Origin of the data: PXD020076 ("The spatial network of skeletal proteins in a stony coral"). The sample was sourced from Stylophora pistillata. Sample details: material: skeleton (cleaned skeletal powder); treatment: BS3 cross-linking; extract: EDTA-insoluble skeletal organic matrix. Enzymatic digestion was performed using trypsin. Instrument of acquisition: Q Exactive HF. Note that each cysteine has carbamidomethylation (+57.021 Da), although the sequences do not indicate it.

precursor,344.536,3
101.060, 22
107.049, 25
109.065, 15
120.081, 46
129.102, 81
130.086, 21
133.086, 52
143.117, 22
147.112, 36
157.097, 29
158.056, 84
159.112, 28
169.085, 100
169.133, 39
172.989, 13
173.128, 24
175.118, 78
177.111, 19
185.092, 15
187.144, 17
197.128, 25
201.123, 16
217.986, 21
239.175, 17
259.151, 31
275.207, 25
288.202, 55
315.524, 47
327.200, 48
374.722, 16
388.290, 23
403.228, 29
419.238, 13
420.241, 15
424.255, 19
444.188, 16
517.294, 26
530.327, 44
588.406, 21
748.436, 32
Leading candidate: SPVCSLIKK (99%)
Modified residues: only the fixed ones
Molecular formula: C45H82N12O13S
Observed mass: 1030.586 Da
Assigned peaks: 129.102 is y1-H2O; 315.524 is y8 3+; 147.112 is y1; 748.436 is y6; 157.097 is a2; 275.207 is y2; 388.290 is y3; 130.086 is y1-NH3; 588.406 is y5; 424.255 is y7 2+; 374.722 is y6 2+; 444.188 is b4; 185.092 is b2